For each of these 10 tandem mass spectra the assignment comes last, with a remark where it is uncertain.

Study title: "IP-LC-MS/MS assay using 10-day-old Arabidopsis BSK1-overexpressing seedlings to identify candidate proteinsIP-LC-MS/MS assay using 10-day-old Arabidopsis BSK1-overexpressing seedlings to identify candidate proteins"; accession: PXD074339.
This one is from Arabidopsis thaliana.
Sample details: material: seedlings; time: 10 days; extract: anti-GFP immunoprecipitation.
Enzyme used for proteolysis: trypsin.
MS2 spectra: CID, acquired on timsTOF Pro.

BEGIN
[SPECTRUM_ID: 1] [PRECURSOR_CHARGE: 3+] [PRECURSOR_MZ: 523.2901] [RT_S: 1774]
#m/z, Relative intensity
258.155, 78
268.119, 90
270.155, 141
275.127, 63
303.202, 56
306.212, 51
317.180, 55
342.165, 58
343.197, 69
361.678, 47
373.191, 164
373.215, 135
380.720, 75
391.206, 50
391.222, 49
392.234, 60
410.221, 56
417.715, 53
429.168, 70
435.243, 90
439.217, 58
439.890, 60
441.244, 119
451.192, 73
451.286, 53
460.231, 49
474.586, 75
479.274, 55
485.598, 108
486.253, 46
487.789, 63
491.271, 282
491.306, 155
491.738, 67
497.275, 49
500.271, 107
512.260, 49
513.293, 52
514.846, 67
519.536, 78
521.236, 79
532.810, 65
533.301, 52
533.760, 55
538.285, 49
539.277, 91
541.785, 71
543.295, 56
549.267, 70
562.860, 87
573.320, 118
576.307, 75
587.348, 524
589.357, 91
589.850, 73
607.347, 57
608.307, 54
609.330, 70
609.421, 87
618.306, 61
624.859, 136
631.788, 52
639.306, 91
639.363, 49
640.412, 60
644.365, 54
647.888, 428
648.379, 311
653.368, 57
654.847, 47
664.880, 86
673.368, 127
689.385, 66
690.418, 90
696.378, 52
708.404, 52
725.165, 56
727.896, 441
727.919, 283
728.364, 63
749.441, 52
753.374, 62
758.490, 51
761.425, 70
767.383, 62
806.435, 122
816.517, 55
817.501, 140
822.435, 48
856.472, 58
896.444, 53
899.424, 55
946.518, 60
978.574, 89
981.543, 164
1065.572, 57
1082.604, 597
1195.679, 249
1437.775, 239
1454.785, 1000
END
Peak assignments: none made
Best candidate: none found

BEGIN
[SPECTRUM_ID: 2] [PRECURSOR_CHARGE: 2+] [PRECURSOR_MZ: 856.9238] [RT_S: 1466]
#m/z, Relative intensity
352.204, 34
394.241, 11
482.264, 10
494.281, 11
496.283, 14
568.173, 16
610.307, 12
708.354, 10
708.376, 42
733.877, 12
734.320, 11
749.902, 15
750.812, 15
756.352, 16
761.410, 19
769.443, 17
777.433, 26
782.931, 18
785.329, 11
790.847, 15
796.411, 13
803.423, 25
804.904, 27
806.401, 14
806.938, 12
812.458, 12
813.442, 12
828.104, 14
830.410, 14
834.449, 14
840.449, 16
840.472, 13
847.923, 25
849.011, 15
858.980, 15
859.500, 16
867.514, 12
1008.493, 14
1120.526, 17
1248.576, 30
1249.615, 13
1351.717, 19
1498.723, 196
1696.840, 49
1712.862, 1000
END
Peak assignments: none made
Best candidate: unassigned

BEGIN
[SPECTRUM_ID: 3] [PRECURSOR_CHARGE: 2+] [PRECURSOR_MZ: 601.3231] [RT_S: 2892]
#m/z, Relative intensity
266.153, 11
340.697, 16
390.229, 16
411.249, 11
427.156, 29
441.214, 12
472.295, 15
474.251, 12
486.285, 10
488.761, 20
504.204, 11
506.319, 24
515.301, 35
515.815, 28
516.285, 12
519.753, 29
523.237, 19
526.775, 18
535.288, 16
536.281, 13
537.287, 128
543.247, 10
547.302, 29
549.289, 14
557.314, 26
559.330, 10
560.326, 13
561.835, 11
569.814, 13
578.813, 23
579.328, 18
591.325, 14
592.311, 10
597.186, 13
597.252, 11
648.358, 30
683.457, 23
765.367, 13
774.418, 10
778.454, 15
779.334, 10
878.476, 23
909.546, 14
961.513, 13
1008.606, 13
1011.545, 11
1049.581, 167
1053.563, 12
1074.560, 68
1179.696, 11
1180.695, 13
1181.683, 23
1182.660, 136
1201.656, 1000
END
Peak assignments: none made
Best candidate: no reliable match

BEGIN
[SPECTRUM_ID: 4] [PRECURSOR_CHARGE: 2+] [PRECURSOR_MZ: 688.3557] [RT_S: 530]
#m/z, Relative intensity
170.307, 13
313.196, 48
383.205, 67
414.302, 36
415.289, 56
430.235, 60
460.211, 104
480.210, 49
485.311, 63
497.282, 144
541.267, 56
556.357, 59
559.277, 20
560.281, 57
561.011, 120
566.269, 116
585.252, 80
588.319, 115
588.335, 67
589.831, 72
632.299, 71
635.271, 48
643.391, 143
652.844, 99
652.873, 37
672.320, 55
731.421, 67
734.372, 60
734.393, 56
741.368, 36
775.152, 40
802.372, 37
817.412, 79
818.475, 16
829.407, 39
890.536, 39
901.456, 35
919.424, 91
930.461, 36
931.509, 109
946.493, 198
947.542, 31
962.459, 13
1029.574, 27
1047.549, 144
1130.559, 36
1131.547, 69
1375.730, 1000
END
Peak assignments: 485.311 is y5 | 556.357 is y6 | 643.391 is y7 | 946.493 is y10 | 1047.549 is y11 | 588.319 is y12^2+ | 652.844 is y13^2+ | 430.235 is b4 | 559.277 is b5 | 962.459 is b10 | 1130.559 is b12 | 541.267 is b5-18 | 802.372 is b8-18
Best candidate: AEKTESSSAAPAVK - 99%
Theoretical neutral mass: 1374.6991 Da | Matched intensity: 25%

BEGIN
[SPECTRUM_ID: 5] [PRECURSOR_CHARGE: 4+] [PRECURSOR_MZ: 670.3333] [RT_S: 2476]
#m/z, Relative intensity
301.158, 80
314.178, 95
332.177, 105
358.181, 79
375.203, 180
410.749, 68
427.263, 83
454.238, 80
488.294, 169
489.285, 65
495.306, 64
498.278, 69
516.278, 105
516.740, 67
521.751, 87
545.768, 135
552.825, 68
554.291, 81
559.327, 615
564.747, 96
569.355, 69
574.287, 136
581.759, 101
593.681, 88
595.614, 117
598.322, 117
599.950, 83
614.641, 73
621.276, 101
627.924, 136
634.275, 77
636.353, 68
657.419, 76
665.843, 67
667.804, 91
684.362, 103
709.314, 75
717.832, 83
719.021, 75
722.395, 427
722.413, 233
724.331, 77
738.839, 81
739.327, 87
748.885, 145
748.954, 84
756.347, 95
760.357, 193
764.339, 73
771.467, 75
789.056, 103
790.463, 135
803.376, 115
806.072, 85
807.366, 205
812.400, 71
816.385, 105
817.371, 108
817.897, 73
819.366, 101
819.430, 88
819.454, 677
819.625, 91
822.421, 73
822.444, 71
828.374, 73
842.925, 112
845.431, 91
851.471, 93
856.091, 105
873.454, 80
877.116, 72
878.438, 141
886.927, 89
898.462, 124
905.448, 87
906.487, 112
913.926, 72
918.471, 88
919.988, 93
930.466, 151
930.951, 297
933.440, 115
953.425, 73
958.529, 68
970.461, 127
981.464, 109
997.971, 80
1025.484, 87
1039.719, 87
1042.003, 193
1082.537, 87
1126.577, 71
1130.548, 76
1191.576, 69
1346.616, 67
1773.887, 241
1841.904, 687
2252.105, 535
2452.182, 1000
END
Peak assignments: 375.203 is y3 | 488.294 is y4 | 559.327 is y5 | 722.395 is y6 | 819.430 is y7 | 906.487 is y8 | 997.971 is y17^2+ | 2252.105 is y20 | 2452.182 is y22 | 427.263 is b4 | 498.278 is b10^2+ | 684.362 is b13^2+ | 748.885 is b14^2+ | 822.421 is b15^2+ | 886.927 is b16^2+ | 930.466 is b17^2+ | 358.181 is y3-17 | 878.438 is b16-17^2+ | 1841.904 is b17-18 | 970.461 is b18-17^2+ | 665.843 is prec-18^4+ | 314.178 is internal LAE
Best candidate: LLAEVASSHSRDTEFESPYALEAR - 99%
Theoretical neutral mass: 2677.2984 Da | Matched intensity: 38%

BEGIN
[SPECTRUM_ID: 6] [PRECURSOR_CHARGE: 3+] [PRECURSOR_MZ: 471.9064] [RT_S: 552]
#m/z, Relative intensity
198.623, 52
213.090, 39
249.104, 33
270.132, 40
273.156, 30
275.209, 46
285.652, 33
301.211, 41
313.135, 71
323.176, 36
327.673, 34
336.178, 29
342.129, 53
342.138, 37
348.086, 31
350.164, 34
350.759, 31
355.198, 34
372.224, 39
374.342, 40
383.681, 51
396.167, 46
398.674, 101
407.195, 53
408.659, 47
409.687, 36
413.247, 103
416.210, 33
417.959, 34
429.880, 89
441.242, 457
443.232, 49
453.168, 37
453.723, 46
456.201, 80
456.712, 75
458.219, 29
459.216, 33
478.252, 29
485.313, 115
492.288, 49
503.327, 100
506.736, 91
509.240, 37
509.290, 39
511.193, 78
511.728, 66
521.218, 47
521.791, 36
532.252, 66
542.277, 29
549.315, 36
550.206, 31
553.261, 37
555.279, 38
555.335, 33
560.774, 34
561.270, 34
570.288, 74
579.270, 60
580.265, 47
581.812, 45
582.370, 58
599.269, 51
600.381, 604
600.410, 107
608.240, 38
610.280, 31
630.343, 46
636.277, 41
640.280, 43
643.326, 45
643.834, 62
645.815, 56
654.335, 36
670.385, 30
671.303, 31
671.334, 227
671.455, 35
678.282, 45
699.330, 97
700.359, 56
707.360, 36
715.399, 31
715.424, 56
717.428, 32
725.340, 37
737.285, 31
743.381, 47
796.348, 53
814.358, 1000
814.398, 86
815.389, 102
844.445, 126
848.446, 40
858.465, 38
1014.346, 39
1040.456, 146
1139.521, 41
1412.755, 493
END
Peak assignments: 275.209 is y2 | 503.327 is y4 | 600.381 is y5 | 715.399 is y6 | 844.445 is y7 | 441.242 is b3 | 570.288 is b4 | 285.652 is b4^2+ | 699.330 is b5 | 350.164 is b5^2+ | 814.358 is b6 | 456.201 is b7^2+ | 1040.456 is b8 | 1139.521 is b9 | 485.313 is y4-18 | 582.370 is y5-18 | 478.252 is y8-18^2+ | 553.261 is b4-17 | 796.348 is b6-18 | 398.674 is b6-18^2+ | 511.728 is b8-18^2+ | 561.270 is b9-18^2+ | 413.247 is a3 | 671.334 is a5 | 213.090 is internal DP
Best candidate: RFHEEDPEVKK - 99%
Theoretical neutral mass: 1412.7048 Da | Matched intensity: 49%

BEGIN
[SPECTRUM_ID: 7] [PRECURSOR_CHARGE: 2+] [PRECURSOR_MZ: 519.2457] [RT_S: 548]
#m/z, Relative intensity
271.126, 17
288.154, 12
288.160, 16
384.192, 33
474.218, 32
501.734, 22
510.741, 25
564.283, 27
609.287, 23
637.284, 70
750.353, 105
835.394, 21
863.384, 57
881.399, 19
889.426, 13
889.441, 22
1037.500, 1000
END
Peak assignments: 564.283 is y4 | 750.353 is y6 | 288.154 is b2 | 474.218 is b4 | 637.284 is b5 | 863.384 is b7 | 384.192 is y3-17 | 889.426 is y7-17 | 271.126 is b2-17 | 609.287 is a5 | 510.741 is prec-17^2+ | 1037.500 is prec
Best candidate: MRGEYPER - 99%
Theoretical neutral mass: 1036.4760 Da | Matched intensity: 93% | Organism: Arabidopsis thaliana

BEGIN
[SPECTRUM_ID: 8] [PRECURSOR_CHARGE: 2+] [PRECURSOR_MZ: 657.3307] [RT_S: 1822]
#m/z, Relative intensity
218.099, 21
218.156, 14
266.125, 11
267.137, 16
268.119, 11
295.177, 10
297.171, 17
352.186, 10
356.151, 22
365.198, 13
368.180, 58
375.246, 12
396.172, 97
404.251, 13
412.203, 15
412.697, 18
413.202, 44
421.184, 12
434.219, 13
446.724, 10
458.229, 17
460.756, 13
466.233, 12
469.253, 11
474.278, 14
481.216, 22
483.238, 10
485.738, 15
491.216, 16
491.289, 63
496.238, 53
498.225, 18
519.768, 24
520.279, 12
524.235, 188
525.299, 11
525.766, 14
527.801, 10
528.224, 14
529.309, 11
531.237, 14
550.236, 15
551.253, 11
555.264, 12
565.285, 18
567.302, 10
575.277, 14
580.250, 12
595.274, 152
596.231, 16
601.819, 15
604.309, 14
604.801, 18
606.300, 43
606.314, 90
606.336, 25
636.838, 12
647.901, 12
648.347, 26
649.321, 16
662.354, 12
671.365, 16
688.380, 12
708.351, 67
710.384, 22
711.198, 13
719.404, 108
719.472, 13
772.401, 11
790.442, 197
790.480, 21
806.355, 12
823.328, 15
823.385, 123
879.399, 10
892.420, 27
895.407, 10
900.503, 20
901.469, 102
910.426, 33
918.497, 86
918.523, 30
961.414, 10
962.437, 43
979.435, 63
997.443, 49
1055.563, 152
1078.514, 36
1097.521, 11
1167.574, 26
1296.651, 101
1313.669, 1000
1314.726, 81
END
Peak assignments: 218.156 is y2 | 404.251 is y4 | 491.289 is y5 | 606.314 is y6 | 719.404 is y7 | 790.442 is y8 | 918.497 is y9 | 1055.563 is y10 | 601.819 is y11^2+ | 396.172 is b3 | 524.235 is b4 | 595.274 is b5 | 708.351 is b6 | 823.385 is b7 | 412.203 is b7^2+ | 910.426 is b8 | 997.443 is b9 | 1167.574 is b11 | 900.503 is y9-18 | 901.469 is y9-17 | 519.768 is y10-17^2+ | 806.355 is b7-17 | 892.420 is b8-18 | 979.435 is b9-18 | 1078.514 is b10-18 | 575.277 is b11-18^2+ | 368.180 is a3 | 496.238 is a4 | 1313.669 is prec
Best candidate: [-17.0265]-QFHQALDSSVAK - 99%
Theoretical neutral mass: 1312.6412 Da | Matched intensity: 71%

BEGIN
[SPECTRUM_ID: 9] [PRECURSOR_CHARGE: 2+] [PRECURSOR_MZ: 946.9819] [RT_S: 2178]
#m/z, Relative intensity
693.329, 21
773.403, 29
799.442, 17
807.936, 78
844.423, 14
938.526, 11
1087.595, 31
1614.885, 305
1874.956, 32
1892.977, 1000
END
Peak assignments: 773.403 is y7 | 844.423 is y8 | 1614.885 is y15 | 807.936 is y15^2+ | 693.329 is b6
Best candidate: YDPGFLIDKAHTATTSR - 90%
Theoretical neutral mass: 1891.9428 Da | Matched intensity: 29%

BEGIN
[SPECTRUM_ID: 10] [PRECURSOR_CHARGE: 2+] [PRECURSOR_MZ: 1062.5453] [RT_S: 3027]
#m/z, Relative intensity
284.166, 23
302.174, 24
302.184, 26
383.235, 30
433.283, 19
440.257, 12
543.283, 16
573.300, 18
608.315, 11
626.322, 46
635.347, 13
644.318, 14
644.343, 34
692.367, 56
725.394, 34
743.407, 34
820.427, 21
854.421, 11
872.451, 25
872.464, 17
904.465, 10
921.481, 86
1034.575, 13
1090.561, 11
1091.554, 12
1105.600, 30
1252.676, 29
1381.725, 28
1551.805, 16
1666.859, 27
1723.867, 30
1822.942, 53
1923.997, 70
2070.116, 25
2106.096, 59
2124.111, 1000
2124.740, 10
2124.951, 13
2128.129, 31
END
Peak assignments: 433.283 is y4 | 635.347 is y6 | 692.367 is y7 | 820.427 is y8 | 921.481 is y9 | 1034.575 is y10 | 1105.600 is y11 | 1252.676 is y12 | 1381.725 is y13 | 1551.805 is y15 | 1666.859 is y16 | 1723.867 is y17 | 1822.942 is y18 | 1923.997 is y19 | 302.174 is b3 | 573.300 is b6 | 644.343 is b7 | 743.407 is b8 | 872.451 is b9 | 1090.561 is b11 | 904.465 is y9-17 | 284.166 is b3-18 | 383.235 is b4-18 | 440.257 is b5-18 | 626.322 is b7-18 | 725.394 is b8-18 | 854.421 is b9-18 | 2124.111 is prec
Best candidate: SLTVGDAVEFAITQGSDGKTK - 99%
Theoretical neutral mass: 2123.0746 Da | Matched intensity: 88%